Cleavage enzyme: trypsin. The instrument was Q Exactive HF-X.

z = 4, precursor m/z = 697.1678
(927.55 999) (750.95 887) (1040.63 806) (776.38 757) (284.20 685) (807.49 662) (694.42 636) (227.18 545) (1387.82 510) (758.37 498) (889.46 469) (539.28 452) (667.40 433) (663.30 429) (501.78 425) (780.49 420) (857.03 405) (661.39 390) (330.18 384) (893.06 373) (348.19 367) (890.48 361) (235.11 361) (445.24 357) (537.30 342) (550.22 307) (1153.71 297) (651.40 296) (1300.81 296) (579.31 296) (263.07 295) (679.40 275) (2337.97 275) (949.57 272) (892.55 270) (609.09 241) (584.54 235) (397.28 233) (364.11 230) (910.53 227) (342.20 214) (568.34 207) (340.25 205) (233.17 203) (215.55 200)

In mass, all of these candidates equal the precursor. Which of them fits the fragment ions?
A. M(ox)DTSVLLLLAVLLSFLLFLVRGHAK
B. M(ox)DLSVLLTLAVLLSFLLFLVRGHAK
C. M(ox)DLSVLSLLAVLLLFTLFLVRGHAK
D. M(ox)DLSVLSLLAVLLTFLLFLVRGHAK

Candidate A.

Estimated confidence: 0.99
Fragment ions: 263.07 b2 | 330.18 int LSF-18 | 348.19 int LSF | 397.28 int LLAV | 550.22 b5 | 568.34 y5 | 663.30 b6 | 667.40 y6 | 694.42 y12(2+) | 750.95 y13(2+) | 758.37 b7-18 | 776.38 b7 | 780.49 y7 | 807.49 y14(2+) | 857.03 y15(2+) | 889.46 b8 | 892.55 y16(2+) | 910.53 y8-17 | 927.55 y8 | 1040.63 y9 | 1153.71 y10 | 1300.81 y11 | 1387.82 y12